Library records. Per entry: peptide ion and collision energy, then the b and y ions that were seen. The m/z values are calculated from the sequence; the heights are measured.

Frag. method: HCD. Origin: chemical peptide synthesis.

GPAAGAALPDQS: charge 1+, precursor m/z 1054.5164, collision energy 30
446.188,1000 <y4>
496.251,910 <b7>
609.336,820 <b8>
559.272,360 <y5>
425.214,340 <b6>
297.156,320 <b4>
226.119,180 <b3>
354.177,160 <b5>
234.108,120 <y2>
155.081,50 <b2>
949.474,50 <b11>
349.135,40 <y3>
706.388,30 <b9>
630.309,20 <y6>
758.368,20 <y8>
821.415,20 <b10>
829.405,10 <y9>

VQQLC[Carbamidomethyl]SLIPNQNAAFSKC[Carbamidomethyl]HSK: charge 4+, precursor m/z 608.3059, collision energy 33
744.854,1000 <y13++>
496.905,250 <y13+++>
147.113,210 <y1>
696.328,190 <y12++>
746.361,160 <y6>
964.467,160 <y8>
893.430,140 <y7>
716.340,110 <b6>
829.424,110 <b7>
1035.504,110 <y9>
356.193,100 <b3>
1149.547,90 <y10>
330.168,80 <y5++>
531.234,80 <y4>
801.396,80 <y14++>
228.134,70 <b2>
629.308,70 <b5>
639.306,70 <y11++>
659.329,70 <y5>
234.145,60 <y2>
469.277,60 <b4>
371.204,50 <y3>
942.508,50 <b8>
575.277,40 <y10++>
1277.606,30 <y11>

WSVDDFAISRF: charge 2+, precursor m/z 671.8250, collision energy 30
970.463,1000 <y8>
593.341,850 <y5>
1069.531,830 <y9>
1156.563,830 <y10>
740.409,720 <y6>
274.119,560 <b2>
409.219,550 <y3>
522.303,530 <y4>
855.436,520 <y7>
166.086,230 <y1>
322.187,120 <y2>
488.214,50 <b4>
603.241,50 <b5>

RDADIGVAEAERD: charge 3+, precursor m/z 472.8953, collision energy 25
628.305,1000 <b6>
690.305,680 <y6>
490.226,550 <y4>
619.268,490 <y5>
727.373,450 <b7>
458.199,210 <b4>
345.656,120 <y6++>
419.188,120 <y3>
364.190,100 <b7++>
798.410,100 <b8>
314.656,80 <b6++>
571.283,80 <b5>
399.709,60 <b8++>
134.045,50 <y1>
290.146,50 <y2>
789.374,40 <y7>
846.395,40 <y8>
464.230,30 <b9++>
286.145,20 <b5++>
395.190,20 <y7++>
642.321,20 <b12++>
927.453,20 <b9>

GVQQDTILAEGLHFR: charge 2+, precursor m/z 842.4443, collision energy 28
942.516,1000 <y8>
829.432,780 <y7>
755.388,370 <b14++>
1156.647,360 <y10>
1271.674,360 <y11>
758.394,340 <y6>
1055.600,320 <y9>
629.352,300 <y5>
1399.733,280 <y12>
764.399,250 <y13++>
285.156,240 <b3>
459.246,200 <y3>
322.187,170 <y2>
700.370,140 <y12++>
157.097,120 <b2>
175.119,110 <y1>
528.241,80 <b5>
742.373,80 <b7>
572.330,70 <y4>
855.457,70 <b8>
413.214,60 <b4>
1362.701,40 <b13>

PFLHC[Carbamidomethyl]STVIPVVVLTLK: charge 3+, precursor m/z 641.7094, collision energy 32
868.587,1000 <y8>
434.797,500 <y8++>
942.450,470 <b8>
672.465,380 <y6>
843.382,250 <b7>
422.195,220 <b7++>
1055.534,170 <b9>
771.534,150 <y7>
573.397,140 <y5>
591.397,140 <y11++>
471.729,110 <b8++>
474.329,100 <y4>
361.245,90 <y3>
495.271,80 <b4>
655.302,70 <b5>
147.113,50 <y1>
742.334,50 <b6>
981.671,50 <y9>
260.197,40 <y2>
371.671,40 <b6++>
328.155,30 <b5++>
491.339,30 <y9++>
245.128,20 <b2>
358.213,20 <b3>
528.271,20 <b9++>
576.797,20 <b10++>
1080.739,10 <y10>

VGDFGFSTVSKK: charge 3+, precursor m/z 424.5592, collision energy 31
649.388,1000 <y6>
853.478,910 <y8>
362.240,620 <y3>
500.777,620 <y9++>
586.801,520 <y11++>
562.356,420 <y5>
796.456,390 <y7>
461.308,350 <y4>
157.097,230 <b2>
427.243,200 <y8++>
147.113,190 <y1>
275.208,190 <y2>
272.124,160 <b3>
476.214,150 <b5>
398.732,110 <y7++>
1000.546,110 <y9>
558.290,100 <y10++>
325.198,80 <y6++>
623.282,40 <b6>
281.682,30 <y5++>
419.193,30 <b4>
811.362,20 <b8>

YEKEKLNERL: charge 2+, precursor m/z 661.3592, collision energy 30
515.306,1000 <y8++>
901.510,430 <y7>
772.468,350 <y6>
579.828,260 <y9++>
644.373,250 <y5>
550.251,240 <b4>
1029.605,220 <y8>
531.289,210 <y4>
421.208,140 <b3>
595.812,140 <b9++>
293.113,120 <b2>
288.203,90 <y2>
1034.515,60 <b8>

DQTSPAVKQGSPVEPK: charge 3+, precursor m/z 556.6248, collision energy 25
712.891,1000 <y14++>
713.383,840 <y7>
618.851,480 <y12++>
662.367,350 <y13++>
244.093,320 <b2>
244.166,100 <y2>
569.329,70 <y5>
345.140,60 <b3>
485.272,50 <y9++>
570.325,40 <y11++>
841.441,40 <y8>
285.168,20 <y5++>
432.173,20 <b4>
534.806,20 <y10++>
656.361,20 <y6>
969.536,20 <y9>
421.224,10 <y8++>
699.331,10 <b7>